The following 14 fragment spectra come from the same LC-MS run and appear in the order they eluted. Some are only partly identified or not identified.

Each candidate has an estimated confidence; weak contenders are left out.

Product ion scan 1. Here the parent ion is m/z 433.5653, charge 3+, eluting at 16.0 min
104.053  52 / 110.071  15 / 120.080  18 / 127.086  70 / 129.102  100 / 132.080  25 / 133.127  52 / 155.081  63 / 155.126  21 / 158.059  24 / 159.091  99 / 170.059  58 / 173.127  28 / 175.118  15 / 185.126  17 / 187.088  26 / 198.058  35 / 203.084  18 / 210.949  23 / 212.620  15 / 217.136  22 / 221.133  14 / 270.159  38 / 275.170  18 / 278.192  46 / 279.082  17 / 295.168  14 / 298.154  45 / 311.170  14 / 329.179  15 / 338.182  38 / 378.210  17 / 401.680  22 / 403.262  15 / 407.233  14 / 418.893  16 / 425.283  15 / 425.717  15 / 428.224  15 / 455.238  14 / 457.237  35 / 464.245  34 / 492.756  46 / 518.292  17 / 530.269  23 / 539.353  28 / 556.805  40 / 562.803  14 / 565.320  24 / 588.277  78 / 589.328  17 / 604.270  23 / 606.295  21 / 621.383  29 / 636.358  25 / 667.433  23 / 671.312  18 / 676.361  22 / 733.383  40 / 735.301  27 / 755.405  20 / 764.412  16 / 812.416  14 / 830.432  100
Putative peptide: WKGPPGSADKAGK - confident, 99%
PTMs: none; Precursor error: -2.9 ppm; Observed mass: 1297.674 Da
Fragment annotation: y1-H2O (129.10), y9 (830.43), Imm-W (159.09), y11++ (492.76), b2-NH3 (298.15), y8 (733.38), y12++ (556.81), y10++ (464.25), y7 (676.36), b6-NH3 (606.30), y3 (275.17), y5 (518.29), y6 (589.33), y4 (403.26), y6++ (295.17), y10-H2O++ (455.24), y9-H2O (812.42)

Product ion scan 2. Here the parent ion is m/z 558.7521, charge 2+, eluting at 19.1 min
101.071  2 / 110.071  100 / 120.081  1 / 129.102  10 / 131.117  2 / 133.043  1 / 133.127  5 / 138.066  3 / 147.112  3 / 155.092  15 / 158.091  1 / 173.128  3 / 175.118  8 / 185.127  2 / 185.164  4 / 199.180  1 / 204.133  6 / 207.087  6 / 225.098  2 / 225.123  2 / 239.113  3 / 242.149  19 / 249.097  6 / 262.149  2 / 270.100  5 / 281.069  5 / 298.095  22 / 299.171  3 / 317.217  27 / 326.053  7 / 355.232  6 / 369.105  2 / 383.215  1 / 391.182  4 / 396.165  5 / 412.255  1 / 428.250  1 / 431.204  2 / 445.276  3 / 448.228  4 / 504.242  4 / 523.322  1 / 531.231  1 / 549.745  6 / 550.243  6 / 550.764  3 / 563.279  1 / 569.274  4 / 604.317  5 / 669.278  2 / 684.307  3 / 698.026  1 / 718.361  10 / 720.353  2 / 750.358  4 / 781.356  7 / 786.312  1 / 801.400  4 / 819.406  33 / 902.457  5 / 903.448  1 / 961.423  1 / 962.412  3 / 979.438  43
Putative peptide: HC[Carbamidomethyl]TNGVWSR - confident, 99%
PTMs: carbamidomethylation on C2; Precursor error: -3.1 ppm; Observed mass: 1115.490 Da
Fragment annotation: Imm-H (110.07), y8 (979.44), y7 (819.41), b2 (298.10), y6 (718.36), y1 (175.12), precursor-NH3++ (550.24), precursor-H2O++ (549.75), a2 (270.10), y5 (604.32), y7-H2O (801.40), y3 (448.23), y8-NH3 (962.41), b6 (669.28), y3-NH3 (431.20), y2 (262.15), y8-H2O (961.42), y1-NH3 (158.09), Imm-C(cam) (133.04)

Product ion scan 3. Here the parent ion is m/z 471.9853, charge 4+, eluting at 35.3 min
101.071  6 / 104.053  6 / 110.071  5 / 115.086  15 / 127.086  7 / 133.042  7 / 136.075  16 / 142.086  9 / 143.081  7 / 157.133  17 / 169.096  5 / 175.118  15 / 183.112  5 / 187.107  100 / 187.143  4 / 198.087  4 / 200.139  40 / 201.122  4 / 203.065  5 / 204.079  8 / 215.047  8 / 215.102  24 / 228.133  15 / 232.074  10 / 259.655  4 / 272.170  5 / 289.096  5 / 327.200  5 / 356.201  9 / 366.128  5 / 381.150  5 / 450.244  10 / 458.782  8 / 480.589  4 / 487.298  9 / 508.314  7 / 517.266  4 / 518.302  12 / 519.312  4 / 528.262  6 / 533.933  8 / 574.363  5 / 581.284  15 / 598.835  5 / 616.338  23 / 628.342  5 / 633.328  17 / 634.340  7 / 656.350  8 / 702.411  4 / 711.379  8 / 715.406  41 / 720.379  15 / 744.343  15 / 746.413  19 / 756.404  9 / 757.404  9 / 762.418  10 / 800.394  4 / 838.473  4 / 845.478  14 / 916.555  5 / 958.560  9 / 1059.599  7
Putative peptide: DVAC[Carbamidomethyl]GAN[Deamidated]HTLVLDSQKR - confident, 99%
PTMs: carbamidomethylation on C4 and deamidation on N7; Precursor error: -2.0 ppm; Observed mass: 1883.912 Da
Fragment annotation: a2 (187.11), b2 (215.10), y6 (746.41), y5 (633.33), y1 (175.12), y13++ (720.38), y7 (845.48), y4 (518.30), y8 (958.56), y13-H2O++ (711.38), y14+++ (533.93), y11++ (656.35), y9 (1059.60), Imm-C(cam) (133.04), Imm-Q (101.07), y10++ (598.84), internal AC[Carbamidomethyl]G (289.10), Imm-H (110.07), internal GAN[Deamidated]H (381.15), y13+++ (480.59), y4++ (259.66), y14++ (800.39)

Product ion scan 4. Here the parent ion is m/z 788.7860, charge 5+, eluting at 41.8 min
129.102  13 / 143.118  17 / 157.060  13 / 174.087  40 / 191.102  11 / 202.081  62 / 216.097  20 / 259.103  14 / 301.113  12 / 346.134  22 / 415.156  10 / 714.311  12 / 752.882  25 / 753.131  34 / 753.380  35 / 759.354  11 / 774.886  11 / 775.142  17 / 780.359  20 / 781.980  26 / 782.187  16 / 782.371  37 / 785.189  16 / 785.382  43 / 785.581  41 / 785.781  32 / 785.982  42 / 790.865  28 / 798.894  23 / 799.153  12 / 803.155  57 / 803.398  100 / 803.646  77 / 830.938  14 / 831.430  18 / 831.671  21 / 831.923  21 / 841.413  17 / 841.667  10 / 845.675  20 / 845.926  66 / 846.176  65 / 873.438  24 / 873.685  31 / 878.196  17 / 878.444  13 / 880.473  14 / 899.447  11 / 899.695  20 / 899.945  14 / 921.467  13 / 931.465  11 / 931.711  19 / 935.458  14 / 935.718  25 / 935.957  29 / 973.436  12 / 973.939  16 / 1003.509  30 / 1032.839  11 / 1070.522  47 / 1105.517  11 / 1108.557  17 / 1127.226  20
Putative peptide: NSGSSQGLGGSPGSHSHTTMANKVETLKEEEEELKRK - tentative, 60%
Observed mass: 3938.894 Da
Fragment annotation: b2 (202.08), y29+++ (1070.52), precursor-NH3^5 (785.38), precursor-NH3^5 13C3 (785.98), precursor-NH3^5 13C (785.58), a2 (174.09), precursor-NH3^5 13C2 (785.78), y26+++ (1003.51), b4 (346.13), y31+++ (1127.23), precursor-H2O^5 (785.19), y13++ (830.94), b3 (259.10), y14++ (880.47), y1-H2O (129.10), b5-H2O (415.16)

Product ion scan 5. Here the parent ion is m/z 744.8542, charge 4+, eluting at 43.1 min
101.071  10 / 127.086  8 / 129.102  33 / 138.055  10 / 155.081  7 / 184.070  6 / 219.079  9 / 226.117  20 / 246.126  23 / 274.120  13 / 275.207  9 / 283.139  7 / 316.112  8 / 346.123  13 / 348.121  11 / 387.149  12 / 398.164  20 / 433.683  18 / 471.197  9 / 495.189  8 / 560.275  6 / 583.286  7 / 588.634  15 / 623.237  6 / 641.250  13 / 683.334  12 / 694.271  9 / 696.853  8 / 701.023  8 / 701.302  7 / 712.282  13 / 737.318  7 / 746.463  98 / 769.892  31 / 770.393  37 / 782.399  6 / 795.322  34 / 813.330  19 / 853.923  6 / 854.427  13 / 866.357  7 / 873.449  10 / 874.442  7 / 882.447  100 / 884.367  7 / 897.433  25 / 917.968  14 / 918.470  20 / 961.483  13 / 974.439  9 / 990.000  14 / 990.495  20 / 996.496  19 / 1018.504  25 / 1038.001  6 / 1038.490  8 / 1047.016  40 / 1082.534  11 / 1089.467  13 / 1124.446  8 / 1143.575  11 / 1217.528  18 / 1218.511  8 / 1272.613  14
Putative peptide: GPGAGGDEATAGGGSAPQPPRLEYYESEKK - fairly confident, 85%
PTMs: none; Precursor error: -0.7 ppm; Observed mass: 2975.388 Da
Fragment annotation: y14++ (882.45), y19++ (1047.02), y12++ 13C (770.39), b10-H2O (795.32), y1-H2O (129.10), y12++ (769.89), y18++ (1018.50), y17++ 13C (990.50), internal PQ (226.12), y15++ 13C (918.47), b10 (813.33), y14+++ (588.63), y15++ (917.97), y17++ (990.00), y16++ (961.48), b9 (712.28), internal ESE (346.12), b8 (641.25), y20++ (1082.53), y14-H2O++ (873.45), Imm-Q (101.07), y2 (275.21), b9-H2O (694.27), a2 (127.09), internal DEA (316.11), b15-H2O (1124.45), b11 (884.37), b11-H2O (866.36), b4 (283.14), b2 (155.08), b8-H2O (623.24), y19-H2O++ (1038.00)

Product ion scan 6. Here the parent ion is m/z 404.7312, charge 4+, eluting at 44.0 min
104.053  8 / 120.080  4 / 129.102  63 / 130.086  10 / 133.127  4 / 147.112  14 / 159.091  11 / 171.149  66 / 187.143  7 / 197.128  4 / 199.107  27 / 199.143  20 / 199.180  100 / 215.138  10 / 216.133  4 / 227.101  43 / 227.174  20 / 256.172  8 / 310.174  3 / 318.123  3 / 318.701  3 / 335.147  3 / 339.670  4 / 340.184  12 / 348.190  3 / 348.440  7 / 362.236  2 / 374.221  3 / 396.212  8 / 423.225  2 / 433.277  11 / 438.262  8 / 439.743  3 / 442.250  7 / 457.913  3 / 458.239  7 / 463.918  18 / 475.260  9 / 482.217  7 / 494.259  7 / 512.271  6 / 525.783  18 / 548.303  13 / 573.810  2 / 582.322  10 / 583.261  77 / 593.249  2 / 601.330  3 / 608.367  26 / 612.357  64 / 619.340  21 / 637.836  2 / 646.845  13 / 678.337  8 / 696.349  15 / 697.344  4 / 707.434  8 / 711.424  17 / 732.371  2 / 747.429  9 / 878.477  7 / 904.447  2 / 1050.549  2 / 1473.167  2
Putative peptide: IIPEITAMKADASKK - confident, 99%
PTMs: none; Precursor error: -3.6 ppm; Observed mass: 1614.896 Da
Fragment annotation: a2 (199.18), y1-H2O (129.10), y6 (619.34), b2 (227.17), y10++ (525.78), y13+++ (463.92), y1 (147.11), y5 (548.30), y12++ (646.85), internal IPE (340.18), y4 (433.28), y1-NH3 (130.09), y11++ (582.32), y7 (747.43), y9++ (475.26), Imm-M (104.05), y8 (878.48), internal PEITA (512.27), y6++ (310.17), y13++++ (348.19), y7++ (374.22), y6-H2O (601.33), y8++ (439.74), y3 (362.24), y10 (1050.55), y12-H2O++ (637.84), y11-NH3++ (573.81)

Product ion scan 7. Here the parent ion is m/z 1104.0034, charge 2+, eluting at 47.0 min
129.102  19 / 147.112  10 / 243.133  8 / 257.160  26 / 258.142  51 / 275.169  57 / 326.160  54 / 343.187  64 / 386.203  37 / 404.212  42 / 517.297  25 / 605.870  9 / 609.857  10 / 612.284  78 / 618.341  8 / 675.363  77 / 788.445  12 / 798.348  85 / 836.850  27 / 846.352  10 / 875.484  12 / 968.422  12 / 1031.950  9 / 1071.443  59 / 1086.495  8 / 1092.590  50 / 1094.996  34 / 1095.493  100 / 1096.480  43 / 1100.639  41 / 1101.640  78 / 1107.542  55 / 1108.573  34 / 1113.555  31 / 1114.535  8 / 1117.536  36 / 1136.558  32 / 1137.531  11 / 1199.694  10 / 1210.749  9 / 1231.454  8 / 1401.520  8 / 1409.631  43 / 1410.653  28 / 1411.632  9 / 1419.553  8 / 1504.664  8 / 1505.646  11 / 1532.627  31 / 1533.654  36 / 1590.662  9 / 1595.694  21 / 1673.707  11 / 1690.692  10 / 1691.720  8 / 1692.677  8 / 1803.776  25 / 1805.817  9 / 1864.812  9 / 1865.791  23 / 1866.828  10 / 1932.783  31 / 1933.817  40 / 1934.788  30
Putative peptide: WRPGDADGTDC[Carbamidomethyl]TSIGTIEQK - confident, 99%
PTMs: carbamidomethylation on C11; Precursor error: -1.7 ppm; Observed mass: 2205.992 Da
Fragment annotation: precursor-NH3++ (1095.49), b7 (798.35), b5 (612.28), y6 (675.36), b2 (343.19), b10 (1071.44), y2 (275.17), b2-NH3 (326.16), y2-NH3 (258.14), y13 (1409.63), y3 (404.21), y3-H2O (386.20), precursor-H2O++ (1095.00), y10 (1136.56), b14 (1532.63), b16-H2O++ (836.85), y2-H2O (257.16), b17 (1803.78), y4 (517.30), y15 (1595.69), y1-H2O (129.10), y8 (875.48), y7 (788.45), y1 (147.11), b16 (1690.69), y18 (1864.81), internal IE (243.13), y5 (618.34), b13 (1419.55)

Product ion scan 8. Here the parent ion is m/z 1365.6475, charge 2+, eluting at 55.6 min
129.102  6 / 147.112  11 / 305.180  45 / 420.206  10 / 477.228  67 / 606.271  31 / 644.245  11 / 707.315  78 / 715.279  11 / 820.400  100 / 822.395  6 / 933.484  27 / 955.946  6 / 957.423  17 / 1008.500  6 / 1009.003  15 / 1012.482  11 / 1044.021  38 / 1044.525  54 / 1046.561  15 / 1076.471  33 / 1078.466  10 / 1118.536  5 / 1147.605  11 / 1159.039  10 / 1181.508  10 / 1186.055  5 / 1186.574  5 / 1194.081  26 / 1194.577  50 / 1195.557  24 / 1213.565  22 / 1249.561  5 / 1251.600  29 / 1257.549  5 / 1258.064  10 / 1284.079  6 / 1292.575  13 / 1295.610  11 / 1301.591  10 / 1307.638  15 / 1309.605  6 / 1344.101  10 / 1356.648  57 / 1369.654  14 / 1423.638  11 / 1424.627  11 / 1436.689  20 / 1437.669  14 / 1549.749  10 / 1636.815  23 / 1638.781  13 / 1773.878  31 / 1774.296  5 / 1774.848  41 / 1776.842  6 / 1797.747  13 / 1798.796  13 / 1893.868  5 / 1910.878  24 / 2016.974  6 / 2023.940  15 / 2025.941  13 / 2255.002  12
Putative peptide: LDDANDAGGKHSLEC[Carbamidomethyl]TLILTEGDSAK - confident, 99%
PTMs: carbamidomethylation on C15; Precursor error: -0.4 ppm; Observed mass: 2729.280 Da
Fragment annotation: y8 (820.40), y7 (707.32), y5 (477.23), precursor-H2O++ (1356.65), y20++ 13C (1044.53), y23++ 13C (1194.58), y3 (305.18), y20++ (1044.02), b11-H2O (1076.47), y16 (1773.88), y6 (606.27), y24++ (1251.60), y9 (933.48), y23++ (1194.08), b18 (1910.88), y15 (1636.82), b23++ (1213.57), y13 (1436.69), b10 (957.42), b19 (2023.94), y12 (1307.64), y10 (1046.56), b25++ (1292.58), b6 (644.25), b7 (715.28), y1 (147.11), b14 (1423.64), y11 (1147.61), b19++ (1012.48), b12 (1181.51), y14 (1549.75), y4 (420.21), y1-H2O (129.10), b18++ (955.95), y19++ (1008.50), b25-NH3++ (1284.08), b21-H2O++ (1118.54), b18-NH3 (1893.87)

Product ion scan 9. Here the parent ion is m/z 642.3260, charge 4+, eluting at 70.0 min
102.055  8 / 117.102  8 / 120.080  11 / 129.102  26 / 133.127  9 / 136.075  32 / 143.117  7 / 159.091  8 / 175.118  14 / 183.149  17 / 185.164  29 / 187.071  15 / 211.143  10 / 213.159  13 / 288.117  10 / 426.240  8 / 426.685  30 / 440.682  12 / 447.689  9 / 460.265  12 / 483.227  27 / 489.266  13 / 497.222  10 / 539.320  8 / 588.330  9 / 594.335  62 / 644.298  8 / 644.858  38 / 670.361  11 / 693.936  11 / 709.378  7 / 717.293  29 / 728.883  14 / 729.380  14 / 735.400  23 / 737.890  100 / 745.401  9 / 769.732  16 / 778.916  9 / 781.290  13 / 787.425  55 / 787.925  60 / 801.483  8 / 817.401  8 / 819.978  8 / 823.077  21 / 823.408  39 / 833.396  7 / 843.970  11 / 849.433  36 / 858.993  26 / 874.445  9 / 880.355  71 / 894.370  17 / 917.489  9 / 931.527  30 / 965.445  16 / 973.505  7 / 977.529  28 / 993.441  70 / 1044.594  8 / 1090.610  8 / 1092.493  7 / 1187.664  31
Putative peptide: VC[Carbamidomethyl]GRDEYLVGETPIKNFQWVR - confident, 99%
PTMs: carbamidomethylation on C2; Precursor error: -1.9 ppm; Observed mass: 2565.275 Da
Fragment annotation: y12++ (737.89), b7 (880.36), b8 (993.44), y9++ (594.34), y13++ 13C (787.93), y13++ (787.43), y20+++ 13C (823.41), y10++ (644.86), y6 (849.43), Imm-Y (136.08), y9 (1187.66), internal LV-CO (185.16), b6 (717.29), y7 (977.53), y20+++ (823.08), internal PI-CO (183.15), a8 (965.45), y19+++ (769.73), internal GE (187.07), y1 (175.12), y12-NH3++ (729.38), y12-H2O++ (728.88), y7++ (489.27), internal LV (213.16), b7++ (440.68), y3 (460.27), Imm-F (120.08), y14++ (843.97), internal PI (211.14), internal GET (288.12), b8++ (497.22), y4 (588.33), y13-NH3++ (778.92), Imm-E (102.06), Imm-W (159.09), y8 (1090.61), y11++ (709.38)

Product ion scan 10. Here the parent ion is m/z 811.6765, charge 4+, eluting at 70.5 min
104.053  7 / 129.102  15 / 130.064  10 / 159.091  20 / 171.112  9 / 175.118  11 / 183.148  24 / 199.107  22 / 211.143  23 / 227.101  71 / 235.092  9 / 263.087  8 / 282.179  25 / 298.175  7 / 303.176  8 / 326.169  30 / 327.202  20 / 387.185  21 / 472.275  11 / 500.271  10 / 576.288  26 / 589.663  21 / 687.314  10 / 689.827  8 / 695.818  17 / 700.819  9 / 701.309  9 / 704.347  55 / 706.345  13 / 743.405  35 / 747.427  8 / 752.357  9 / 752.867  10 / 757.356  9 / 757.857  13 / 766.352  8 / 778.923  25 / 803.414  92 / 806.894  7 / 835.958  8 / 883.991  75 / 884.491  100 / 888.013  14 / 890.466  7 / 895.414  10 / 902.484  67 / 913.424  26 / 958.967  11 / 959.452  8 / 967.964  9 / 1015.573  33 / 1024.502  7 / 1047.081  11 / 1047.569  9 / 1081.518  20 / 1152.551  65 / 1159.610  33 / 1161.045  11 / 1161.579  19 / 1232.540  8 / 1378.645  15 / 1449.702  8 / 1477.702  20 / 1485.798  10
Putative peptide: MMLAVHTEPAAPEVPLAPTKPTAQLMATAQK - fairly confident, 90%
PTMs: none; Precursor error: -3.0 ppm; Observed mass: 3242.677 Da
Fragment annotation: y17++ 13C (884.49), y17++ (883.99), b11 (1152.55), y14++ (743.41), y11 (1159.61), internal PEV (326.17), b8 (913.42), y15++ (778.92), internal PLA (282.18), y17+++ (589.66), b10 (1081.52), internal PTK (327.20), b14 (1477.70), b13 (1378.65), y1-H2O (129.10), y14 (1485.80), b8-H2O (895.41), a2 (235.09), b2 (263.09), b13++ (689.83), y8 (890.47), Imm-M (104.05)

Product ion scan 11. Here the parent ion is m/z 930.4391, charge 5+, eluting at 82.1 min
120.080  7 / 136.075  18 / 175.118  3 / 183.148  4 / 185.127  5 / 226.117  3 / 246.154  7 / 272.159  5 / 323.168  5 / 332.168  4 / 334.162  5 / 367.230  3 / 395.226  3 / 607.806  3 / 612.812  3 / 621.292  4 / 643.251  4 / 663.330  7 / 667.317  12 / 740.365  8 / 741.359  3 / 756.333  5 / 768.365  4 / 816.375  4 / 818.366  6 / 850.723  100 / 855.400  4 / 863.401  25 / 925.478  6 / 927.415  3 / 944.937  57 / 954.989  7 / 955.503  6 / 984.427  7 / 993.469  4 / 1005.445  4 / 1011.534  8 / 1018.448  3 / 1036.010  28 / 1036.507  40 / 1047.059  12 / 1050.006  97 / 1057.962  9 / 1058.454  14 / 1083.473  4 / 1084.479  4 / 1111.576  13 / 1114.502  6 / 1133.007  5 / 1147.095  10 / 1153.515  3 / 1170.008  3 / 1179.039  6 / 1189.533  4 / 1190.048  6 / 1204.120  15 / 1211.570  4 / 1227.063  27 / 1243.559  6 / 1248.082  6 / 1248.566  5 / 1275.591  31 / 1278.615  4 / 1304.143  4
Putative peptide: WMRENVPENSRPATGYPLPPQIFNESQYRGDYDAFFEAR - fairly confident, 90%
PTMs: none; Precursor error: -1.6 ppm; Observed mass: 4647.159 Da
Fragment annotation: y21+++ (850.72), b18++ (1050.01), b16++ (944.94), y21++ (1275.59), y20++ (1227.06), b15++ (863.40), Imm-Y (136.08), y17++ 13C (1058.45), y17++ (1057.96), y6 (740.37), y2 (246.15), Imm-F (120.08), y16++ (984.43), y20+++ (818.37), y18++ (1114.50), b10 (1243.56), internal PPQ (323.17), b6 (816.38), y7 (855.40), b17++ (993.47), internal PQ (226.12), y8 (1018.45), y15++ (927.42), y1 (175.12), y19-NH3++ (1170.01)

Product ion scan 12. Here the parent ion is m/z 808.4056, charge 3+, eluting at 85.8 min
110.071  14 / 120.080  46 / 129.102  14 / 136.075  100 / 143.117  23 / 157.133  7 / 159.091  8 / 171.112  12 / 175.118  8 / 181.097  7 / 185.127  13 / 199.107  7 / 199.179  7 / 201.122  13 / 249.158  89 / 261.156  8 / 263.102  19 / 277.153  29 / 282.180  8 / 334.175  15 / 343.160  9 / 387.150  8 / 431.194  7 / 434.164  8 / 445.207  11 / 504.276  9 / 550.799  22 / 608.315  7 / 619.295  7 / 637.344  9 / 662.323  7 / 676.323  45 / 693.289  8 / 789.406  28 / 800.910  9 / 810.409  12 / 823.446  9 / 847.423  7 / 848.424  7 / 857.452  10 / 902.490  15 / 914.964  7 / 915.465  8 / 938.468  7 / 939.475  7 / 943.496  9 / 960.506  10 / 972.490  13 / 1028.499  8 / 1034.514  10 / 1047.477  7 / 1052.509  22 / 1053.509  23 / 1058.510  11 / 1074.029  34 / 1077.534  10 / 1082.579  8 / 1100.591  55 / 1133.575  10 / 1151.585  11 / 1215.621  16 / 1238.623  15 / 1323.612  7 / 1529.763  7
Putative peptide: YLGFNDLANSLDPTLIGDDKNK - confident, 99%
PTMs: none; Precursor error: -2.7 ppm; Observed mass: 2422.195 Da
Fragment annotation: Imm-Y (136.08), a2 (249.16), y10 (1100.59), Imm-F (120.08), y6 (676.32), y20++ (1074.03), b2 (277.15), y7 (789.41), internal LG-CO (143.12), y10++ (550.80), y11 (1215.62), b3 (334.18), y8 (902.49), y1-H2O (129.10), internal SL (201.12), internal LA (185.13), internal LG (171.11), y16++ (857.45), y15++ (800.91), y4 (504.28), internal NDL (343.16), y2 (261.16), y17++ 13C (915.47), b6-NH3 (693.29), y10-H2O (1082.58), internal GFND (434.16), internal PT (199.11), internal PT-H2O (181.10), b12 (1323.61), y14 (1529.76), y11++ (608.32), internal LA-CO (157.13), y17++ (914.96), y5 (619.30)

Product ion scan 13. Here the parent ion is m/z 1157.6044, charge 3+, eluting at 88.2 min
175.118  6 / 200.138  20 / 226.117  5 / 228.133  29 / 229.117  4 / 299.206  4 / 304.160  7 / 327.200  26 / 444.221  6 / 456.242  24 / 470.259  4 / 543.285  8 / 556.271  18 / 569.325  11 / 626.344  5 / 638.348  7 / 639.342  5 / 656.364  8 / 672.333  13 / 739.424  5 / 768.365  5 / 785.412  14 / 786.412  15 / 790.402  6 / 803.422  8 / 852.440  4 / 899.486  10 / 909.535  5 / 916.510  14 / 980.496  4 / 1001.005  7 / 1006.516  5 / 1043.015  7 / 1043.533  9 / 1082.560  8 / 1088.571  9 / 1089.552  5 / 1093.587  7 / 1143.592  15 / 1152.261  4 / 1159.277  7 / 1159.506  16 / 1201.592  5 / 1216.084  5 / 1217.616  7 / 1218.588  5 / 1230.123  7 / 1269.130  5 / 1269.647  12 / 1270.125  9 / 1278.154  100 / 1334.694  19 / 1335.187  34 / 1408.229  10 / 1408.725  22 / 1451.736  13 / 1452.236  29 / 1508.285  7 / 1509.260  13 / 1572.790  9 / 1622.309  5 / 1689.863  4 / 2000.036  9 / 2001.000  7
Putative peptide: NLVELSFLPGDTGKPDVLSASLEGQLTKQEER - fairly confident, 90%
PTMs: none; Precursor error: -0.8 ppm; Observed mass: 3469.791 Da
Fragment annotation: y24++ (1278.15), y25++ 13C (1335.19), b2 (228.13), y27++ 13C (1452.24), b3 (327.20), b4 (456.24), y26++ 13C (1408.73), a2 (200.14), y25++ (1334.69), internal PGDTGK (556.27), y21++ (1143.59), b7-NH3 (786.41), b7-H2O (785.41), b8 (916.51), y5-NH3 (672.33), y27++ (1451.74), b12-NH3 (1269.65), b5 (569.33), y26++ (1408.23), b8-NH3 (899.49), y18 (2000.04), y9 (1088.57), y29++ (1572.79), b6 (656.36), b7 (803.42), b6-H2O (638.35), y2 (304.16), y10 (1217.62), y28++ (1508.29), y6 (790.40), y1 (175.12), b6-NH3 (639.34), y30++ (1622.31), y24-H2O++ (1269.13), internal VE (229.12), a3 (299.21)

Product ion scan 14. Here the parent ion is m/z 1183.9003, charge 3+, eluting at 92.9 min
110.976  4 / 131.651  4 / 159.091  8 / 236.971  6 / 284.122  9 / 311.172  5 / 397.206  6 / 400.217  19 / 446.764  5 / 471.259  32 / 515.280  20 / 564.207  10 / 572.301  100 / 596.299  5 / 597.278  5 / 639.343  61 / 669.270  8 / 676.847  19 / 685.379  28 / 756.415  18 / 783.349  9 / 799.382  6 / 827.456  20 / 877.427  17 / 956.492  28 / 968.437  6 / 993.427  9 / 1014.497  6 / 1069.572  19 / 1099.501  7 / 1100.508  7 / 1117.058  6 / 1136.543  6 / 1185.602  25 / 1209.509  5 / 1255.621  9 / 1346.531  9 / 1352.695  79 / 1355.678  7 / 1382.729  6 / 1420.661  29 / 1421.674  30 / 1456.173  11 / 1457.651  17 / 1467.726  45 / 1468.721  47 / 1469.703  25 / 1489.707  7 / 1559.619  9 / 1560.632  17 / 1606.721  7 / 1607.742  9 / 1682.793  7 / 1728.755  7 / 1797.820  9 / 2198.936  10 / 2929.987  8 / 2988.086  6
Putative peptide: AKEAAPAPPTEEDIWFDDVDPADIEAAIGPEAAK - fairly confident, 90%
PTMs: none; Precursor error: -1.2 ppm; Observed mass: 3548.679 Da
Fragment annotation: y6 (572.30), y14 (1352.70), b7 (639.34), y15 13C (1468.72), y15 (1467.73), b5 (471.26), b14 13C (1421.67), b14 (1420.66), y7 (685.38), y10 (956.49), y5 (515.28), y9 (827.46), b4 (400.22), y11 (1069.57), y14++ (676.85), y8 (756.42), b16++ (877.43), y27++ (1456.17), internal WFDD (564.21), internal DPA (284.12), internal PPTEED (669.27), Imm-W (159.09), b20++ (1099.50), b28++ (1489.71), internal PADI (397.21), b3-H2O (311.17)

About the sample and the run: Sample: Homo sapiens. Experimental condition: extract: whole proteome; method: triplex SILAC (light/medium/heavy), basic reversed-phase fractionation, Q Exactive; silac mix: light lenalidomide 1 uM, medium lenalidomide 10 uM, heavy DMSO; fraction: 18. The protein sample was treated with trypsin for digestion. MS2 fragmentation method: HCD.